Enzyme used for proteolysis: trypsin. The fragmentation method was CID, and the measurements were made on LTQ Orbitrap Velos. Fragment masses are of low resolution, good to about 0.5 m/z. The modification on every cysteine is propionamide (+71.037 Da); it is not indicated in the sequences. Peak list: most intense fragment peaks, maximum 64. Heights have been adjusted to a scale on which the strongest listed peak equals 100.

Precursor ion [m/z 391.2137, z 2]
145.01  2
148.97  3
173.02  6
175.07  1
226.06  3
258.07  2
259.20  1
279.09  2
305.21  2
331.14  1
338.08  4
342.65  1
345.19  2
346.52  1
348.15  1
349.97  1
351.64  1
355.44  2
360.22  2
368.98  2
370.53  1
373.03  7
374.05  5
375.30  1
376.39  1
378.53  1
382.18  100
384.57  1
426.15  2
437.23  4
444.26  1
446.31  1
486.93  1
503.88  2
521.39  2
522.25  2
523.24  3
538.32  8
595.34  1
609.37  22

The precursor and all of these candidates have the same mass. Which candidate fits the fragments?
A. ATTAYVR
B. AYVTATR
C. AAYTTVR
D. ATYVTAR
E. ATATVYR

Answer: E

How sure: 99%
Fragment matches: 338.08 -> y2, 437.23 -> y3, 538.32 -> y4, 609.37 -> y5, 173.02 -> b2, 345.19 -> b4, 226.06 -> b3-H2O, 382.18 -> parent-H2O++